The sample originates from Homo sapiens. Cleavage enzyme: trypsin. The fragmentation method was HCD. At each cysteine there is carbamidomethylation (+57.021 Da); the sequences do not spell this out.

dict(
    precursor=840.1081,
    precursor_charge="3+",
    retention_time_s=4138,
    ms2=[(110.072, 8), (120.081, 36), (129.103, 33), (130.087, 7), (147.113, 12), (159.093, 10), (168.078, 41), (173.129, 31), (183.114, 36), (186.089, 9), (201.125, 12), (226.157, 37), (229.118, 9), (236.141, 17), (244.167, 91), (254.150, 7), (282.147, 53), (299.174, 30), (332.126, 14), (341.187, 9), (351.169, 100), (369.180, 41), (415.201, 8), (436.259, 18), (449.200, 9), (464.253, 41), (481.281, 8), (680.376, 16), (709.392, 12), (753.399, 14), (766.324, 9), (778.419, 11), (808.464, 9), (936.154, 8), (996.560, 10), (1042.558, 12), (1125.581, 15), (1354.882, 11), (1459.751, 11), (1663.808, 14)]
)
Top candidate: QGLSLIDSFVFWETSKGEHLPK
P(correct): 90%
Calculated mass: 2517.2904 Da
Matched intensity: 67%
Species: Homo sapiens
Peak identities:
147.113 y1
244.167 y2
680.376 y6
808.464 y7
996.560 y9
1125.581 y10
778.419 y20+++
186.089 b2
299.174 b3
129.103 y1-H2O
130.087 y1-NH3
226.157 y2-H2O
168.078 b2-H2O
282.147 b3-NH3
369.180 b4-NH3
481.281 b5-H2O
709.392 b7-H2O
1042.558 b10-H2O
173.129 int. LS-CO
183.114 int. LS-H2O
201.125 int. LS
229.118 int. ID
110.072 H immonium
120.081 F immonium
159.093 W immonium